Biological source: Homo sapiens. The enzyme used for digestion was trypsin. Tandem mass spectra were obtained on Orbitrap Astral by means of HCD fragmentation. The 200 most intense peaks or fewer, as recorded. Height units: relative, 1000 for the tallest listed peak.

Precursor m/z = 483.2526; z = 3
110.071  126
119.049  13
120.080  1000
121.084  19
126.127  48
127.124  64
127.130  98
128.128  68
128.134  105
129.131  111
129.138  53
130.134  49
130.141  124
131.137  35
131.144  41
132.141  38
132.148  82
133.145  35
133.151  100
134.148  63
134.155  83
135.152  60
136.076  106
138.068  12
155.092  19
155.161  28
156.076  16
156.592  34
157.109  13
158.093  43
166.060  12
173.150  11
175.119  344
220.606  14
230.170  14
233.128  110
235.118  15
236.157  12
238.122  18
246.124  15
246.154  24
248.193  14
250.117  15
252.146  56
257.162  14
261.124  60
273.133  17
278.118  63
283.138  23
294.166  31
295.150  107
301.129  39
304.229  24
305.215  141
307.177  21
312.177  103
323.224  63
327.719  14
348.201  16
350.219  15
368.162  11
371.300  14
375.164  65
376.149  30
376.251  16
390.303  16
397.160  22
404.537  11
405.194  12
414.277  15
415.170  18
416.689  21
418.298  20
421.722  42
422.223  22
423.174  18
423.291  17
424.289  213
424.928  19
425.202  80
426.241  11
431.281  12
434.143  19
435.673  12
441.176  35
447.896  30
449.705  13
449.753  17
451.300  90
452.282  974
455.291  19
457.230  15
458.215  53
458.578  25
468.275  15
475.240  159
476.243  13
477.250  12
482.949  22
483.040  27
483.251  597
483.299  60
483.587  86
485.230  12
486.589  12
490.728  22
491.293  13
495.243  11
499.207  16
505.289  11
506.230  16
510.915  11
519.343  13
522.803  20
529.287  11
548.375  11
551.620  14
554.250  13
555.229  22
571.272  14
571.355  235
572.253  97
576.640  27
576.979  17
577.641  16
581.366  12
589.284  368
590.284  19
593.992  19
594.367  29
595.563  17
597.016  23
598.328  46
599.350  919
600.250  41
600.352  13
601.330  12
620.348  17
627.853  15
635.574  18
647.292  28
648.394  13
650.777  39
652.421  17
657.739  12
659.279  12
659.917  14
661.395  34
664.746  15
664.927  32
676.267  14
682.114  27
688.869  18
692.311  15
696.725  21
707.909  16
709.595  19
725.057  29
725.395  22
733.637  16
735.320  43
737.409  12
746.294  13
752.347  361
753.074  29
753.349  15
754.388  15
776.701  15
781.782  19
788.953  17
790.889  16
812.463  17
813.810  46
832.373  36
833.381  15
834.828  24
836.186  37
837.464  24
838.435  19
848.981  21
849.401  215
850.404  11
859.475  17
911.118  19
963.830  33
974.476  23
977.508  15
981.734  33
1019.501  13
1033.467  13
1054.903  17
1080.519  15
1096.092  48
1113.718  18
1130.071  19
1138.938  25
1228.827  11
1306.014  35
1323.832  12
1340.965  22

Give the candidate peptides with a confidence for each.
[TMTpro]-FFPYNYHR
ID confidence: very strong, 99%

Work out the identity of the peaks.
y1 +R = 175.119, y2 +H = 312.177, y2^2 = 156.592, y3 +Y = 475.240, y3^2 = 238.122, y4 +N = 589.284, y5 +Y = 752.347, y6 +P = 849.401, y6^2 = 425.202, b1 +[TMTpro]-F = 452.282, b2 +F = 599.350, b4 +PY = 859.475, y1-H2O = 157.109, y1-NH3 = 158.093, y2-H2O = 294.166, y3-H2O = 457.230, y3-NH3 = 458.215, y4-H2O = 571.272, y4-NH3 = 572.253, y5-NH3 = 735.320, y5-NH3^2 = 368.162, y6-NH3 = 832.373, y6-NH3^2 = 416.689, a1 = 424.289, a2 = 571.355, p^3 = 483.251, internal PY-CO = 233.128, internal PY = 261.124, internal YH-CO = 273.133, internal YH = 301.129, internal PYN = 375.164, internal NYH = 415.170, internal YNY = 441.176, Imm-H = 110.071, Imm-F = 120.080, Imm-Y = 136.076, intact tag = 305.215, reporter ion = 126.127, reporter ion = 127.124, reporter ion = 127.130, reporter ion = 128.128, reporter ion = 128.134, reporter ion = 129.131, reporter ion = 129.138, reporter ion = 130.134, reporter ion = 130.141, reporter ion = 131.137, reporter ion = 131.144, reporter ion = 132.141, reporter ion = 132.148, reporter ion = 133.145, reporter ion = 133.151, reporter ion = 134.148, reporter ion = 134.155, reporter ion = 135.152, Imm-F iso1 = 121.084, y3 iso1 = 476.243, p^3 iso1 = 483.587, y4 iso1 = 590.284, b2 iso1 = 600.352, y5 iso1 = 753.349, y6-NH3 iso1 = 833.381, y6 iso1 = 850.404

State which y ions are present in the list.
y1, y2, y3, y4, y5 and y6.

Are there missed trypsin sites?
No, none.

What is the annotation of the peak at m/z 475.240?
The peak at m/z 475.240 is the ion y3, which here means the last 3 residues (YHR), charge 1+.